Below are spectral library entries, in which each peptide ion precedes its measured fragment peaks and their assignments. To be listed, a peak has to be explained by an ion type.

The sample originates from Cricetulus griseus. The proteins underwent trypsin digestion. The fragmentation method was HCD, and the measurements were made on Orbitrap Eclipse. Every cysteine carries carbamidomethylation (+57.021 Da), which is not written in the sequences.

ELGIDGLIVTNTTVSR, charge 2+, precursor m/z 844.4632
(175.119, 30) <y1>,(215.138, 22) <a2>,(225.123, 19) <b2-18>,(243.134, 18) <b2>,(286.139, 15) <int GID>,(300.155, 30) <b3>,(395.226, 14) <b4-18>,(567.273, 20) <b6-18>
(585.288, 15) <b6>,(677.354, 18) <y6>,(698.368, 19) <b7>,(778.405, 55) <y7>,(877.470, 100) <y8>,(990.561, 90) <y9>,(1160.661, 37) <y11>,(1275.684, 47) <y12>
(1445.796, 30) <y14>
Confidence in the match: 0.99

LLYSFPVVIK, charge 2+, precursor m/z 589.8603
(129.102, 13) <y1-18>,(130.086, 4) <y1-17>,(136.075, 47) <immonium Y>,(147.112, 10) <y1>,(169.134, 4) <int PV-28>,(185.164, 15) <int VI-28>,(197.128, 9) <int PV>,(199.180, 100) <a2>
(213.160, 6) <int VI>,(223.107, 6) <int YS-28>,(227.175, 42) <b2>,(249.159, 9) <int LY-28>,(251.103, 6) <int YS>,(260.196, 7) <y2>,(277.154, 4) <int LY>,(296.197, 12) <int PVV>
(332.158, 3) <int SFP>,(344.196, 3) <int FPV>,(351.732, 2) <y6(2+)>,(359.262, 9) <y3>,(409.280, 6) <int PVVI>,(431.228, 3) <int SFPV>,(443.266, 3) <int FPVV>,(555.385, 36) <y5>
(702.454, 20) <y6>,(789.482, 38) <y7>,(934.532, 4) <y8-18>,(952.545, 72) <y8>,(1065.628, 8) <y9>
Confidence in the match: 0.99